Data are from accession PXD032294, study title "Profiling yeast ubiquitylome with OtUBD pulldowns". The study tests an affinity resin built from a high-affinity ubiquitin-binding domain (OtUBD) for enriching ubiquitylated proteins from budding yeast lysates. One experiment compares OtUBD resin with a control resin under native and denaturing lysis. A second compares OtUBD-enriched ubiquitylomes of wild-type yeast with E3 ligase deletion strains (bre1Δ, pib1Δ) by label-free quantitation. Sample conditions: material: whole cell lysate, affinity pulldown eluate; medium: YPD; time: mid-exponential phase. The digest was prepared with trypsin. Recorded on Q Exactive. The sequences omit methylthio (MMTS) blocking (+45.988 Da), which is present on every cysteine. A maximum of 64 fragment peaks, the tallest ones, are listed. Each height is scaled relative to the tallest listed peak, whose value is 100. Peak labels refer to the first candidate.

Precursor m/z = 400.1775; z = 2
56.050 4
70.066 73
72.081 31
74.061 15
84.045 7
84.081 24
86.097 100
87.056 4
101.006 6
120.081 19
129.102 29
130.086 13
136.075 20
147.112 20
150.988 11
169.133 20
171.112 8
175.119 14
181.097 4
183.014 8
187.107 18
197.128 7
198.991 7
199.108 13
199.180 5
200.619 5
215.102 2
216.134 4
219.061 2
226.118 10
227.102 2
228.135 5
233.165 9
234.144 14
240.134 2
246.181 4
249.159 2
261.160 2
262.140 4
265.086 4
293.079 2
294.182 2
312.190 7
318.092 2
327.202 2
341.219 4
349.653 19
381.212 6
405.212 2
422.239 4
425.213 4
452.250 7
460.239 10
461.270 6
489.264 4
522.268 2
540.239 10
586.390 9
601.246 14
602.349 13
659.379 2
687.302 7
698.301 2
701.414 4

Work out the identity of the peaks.
- 147.112: y1 +K
- 234.144: y2 +S
- 381.212: y3 +F
- 452.250: y4 +A
- 601.246: y5 +C
- 698.301: y6 +P
- 349.653: y6(2+)
- 199.108: b2 +TP
- 129.102: y1-H2O
- 130.086: y1-NH3
- 216.134: y2-H2O
- 181.097: b2-H2O
- 74.061: a1
- 171.112: a2
- 318.092: int PCA
- 70.066: immonium P
- 84.081: immonium K-NH3
- 120.081: immonium F

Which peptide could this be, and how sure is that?
TPCAFSK, probability 0.99

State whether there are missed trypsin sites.
None were missed.

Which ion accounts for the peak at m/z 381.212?
What appears at m/z 381.212 is y3, namely the last 3 residues (FSK), charge 1+.

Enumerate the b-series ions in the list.
b2.

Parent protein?
Urea amidolyase (DUR1,2, P32528), residues 148 to 154.